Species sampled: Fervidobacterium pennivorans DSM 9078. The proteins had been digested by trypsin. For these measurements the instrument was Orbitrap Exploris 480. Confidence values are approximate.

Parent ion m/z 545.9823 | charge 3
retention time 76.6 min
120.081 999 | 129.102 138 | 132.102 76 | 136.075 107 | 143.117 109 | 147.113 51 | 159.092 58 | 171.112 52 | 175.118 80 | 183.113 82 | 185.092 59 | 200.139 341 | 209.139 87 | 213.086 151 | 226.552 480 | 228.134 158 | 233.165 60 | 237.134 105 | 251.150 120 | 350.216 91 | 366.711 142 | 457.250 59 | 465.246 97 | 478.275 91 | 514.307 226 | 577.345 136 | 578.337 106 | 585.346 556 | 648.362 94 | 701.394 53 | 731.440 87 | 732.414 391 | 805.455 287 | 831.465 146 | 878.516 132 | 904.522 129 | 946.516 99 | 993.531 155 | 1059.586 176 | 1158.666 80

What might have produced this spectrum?
NLLHVLDVFANRPK (firm)

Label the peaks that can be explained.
{"imm. F": 120.081, "y1-H2O": 129.102, "y1": 147.113, "a2": 200.139, "int HV-CO": 209.139, "b2": 228.134, "int HV": 237.134, "int LH": 251.150, "int LHV": 350.216, "y6^2+": 366.711, "y8-NH3^2+": 465.246, "b4": 478.275, "y4": 514.307, "b5": 577.345, "y5": 585.346, "y11^2+": 648.362, "y6": 732.414, "b7": 805.455, "b8": 904.522, "y8": 946.516, "y9": 1059.586, "y10": 1158.666}

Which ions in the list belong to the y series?
y1, y4, y5, y6, y8, y9, y10 and y11.

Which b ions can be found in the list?
b2, b4, b5, b7 and b8.

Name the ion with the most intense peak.
The ion imm. F accounts for m/z 120.081: the immonium ion of phenylalanine.

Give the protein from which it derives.
CRISPR system single-strand-specific deoxyribonuclease Cas10/Csm1 (subtype III-A) (Ferpe_1554, H9UDM8), residues 739 to 752.